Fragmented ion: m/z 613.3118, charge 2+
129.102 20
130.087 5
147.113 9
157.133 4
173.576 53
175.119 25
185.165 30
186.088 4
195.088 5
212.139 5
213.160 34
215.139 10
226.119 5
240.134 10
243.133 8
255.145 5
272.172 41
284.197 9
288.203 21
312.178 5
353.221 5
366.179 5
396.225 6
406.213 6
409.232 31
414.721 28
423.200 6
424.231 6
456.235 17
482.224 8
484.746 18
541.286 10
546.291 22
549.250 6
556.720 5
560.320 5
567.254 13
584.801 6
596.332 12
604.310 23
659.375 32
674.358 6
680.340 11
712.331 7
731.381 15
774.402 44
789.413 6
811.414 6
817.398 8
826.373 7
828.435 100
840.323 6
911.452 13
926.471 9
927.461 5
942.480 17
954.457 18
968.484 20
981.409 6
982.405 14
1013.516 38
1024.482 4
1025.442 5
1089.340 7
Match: AISHHLC[+45.9877]GLTK (confidence 90%)
Mods: methylthio (MMTS) blocking on C7
Monoisotopic mass: 1224.6107 Da
Precursor error: -1.4 ppm
Matched intensity: 13%
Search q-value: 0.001
From protein: Asparaginyl-tRNA synthetase 1 (Nars1, A0A494BB81)
Position in protein: 23-33
Organism: Mus musculus
Order not fixed by the main ion series: A1-S3, C7-T10
Ion assignments:
* 147.113 = y1
* 567.254 = y5
* 680.340 = y6
* 817.398 = y7
* 954.457 = y8
* 129.102 = y1-H2O
* 130.087 = y1-NH3
* 549.250 = y5-H2O
* 1024.482 = y9-NH3
* 157.133 = a2
* 604.310 = precursor-H2O++

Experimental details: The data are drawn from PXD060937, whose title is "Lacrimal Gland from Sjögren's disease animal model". Source organism: Mus musculus. Recorded for this sample: material: lacrimal gland; strain: BALB/c; health: healthy control; time: 38 weeks of age; extract: urea lysate, S-Trap tryptic digest. The proteins had been digested by trypsin. Fragmentation: HCD; instrument: Orbitrap Fusion ETD.